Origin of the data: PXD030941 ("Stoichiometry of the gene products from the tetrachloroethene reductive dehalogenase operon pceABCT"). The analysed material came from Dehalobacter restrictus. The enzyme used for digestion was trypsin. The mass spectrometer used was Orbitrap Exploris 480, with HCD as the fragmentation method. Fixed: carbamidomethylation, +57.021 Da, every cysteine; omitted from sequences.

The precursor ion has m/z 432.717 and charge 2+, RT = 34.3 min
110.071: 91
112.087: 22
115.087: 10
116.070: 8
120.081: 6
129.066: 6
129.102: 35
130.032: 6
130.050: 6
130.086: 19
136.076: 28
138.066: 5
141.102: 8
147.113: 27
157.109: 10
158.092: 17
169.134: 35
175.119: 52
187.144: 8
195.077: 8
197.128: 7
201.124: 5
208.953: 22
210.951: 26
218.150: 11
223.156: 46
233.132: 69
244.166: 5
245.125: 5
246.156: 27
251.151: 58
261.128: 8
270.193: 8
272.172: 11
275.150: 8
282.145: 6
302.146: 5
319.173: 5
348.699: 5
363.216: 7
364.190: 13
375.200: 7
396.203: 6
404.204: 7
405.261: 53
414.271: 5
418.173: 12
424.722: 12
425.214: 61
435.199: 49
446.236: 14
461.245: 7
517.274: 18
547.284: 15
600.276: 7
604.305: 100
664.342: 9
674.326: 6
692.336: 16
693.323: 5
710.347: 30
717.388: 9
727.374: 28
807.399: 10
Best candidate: M(+15.99)ISAAEAR
Estimated confidence: near certain
Lower-ranked matches: none
Modifications: oxidation on M1
Chemical formula: C34H61N11O13S
Monoisotopic mass: 863.4171 Da
Bond coverage: 7 of 7
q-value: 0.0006
Species: Dehalobacter restrictus
Residues the ladder does not order: none
Identified fragments: y1 (175.119), y2 (246.156), y3 (375.200), y4 (446.236), y5 (517.274), y6 (604.305), y7 (717.388), b2 (261.128), y1-H2O (157.109), y1-NH3 (158.092), b2-CH4SO (197.128), a2 (233.132), immonium R-NH3 (112.087)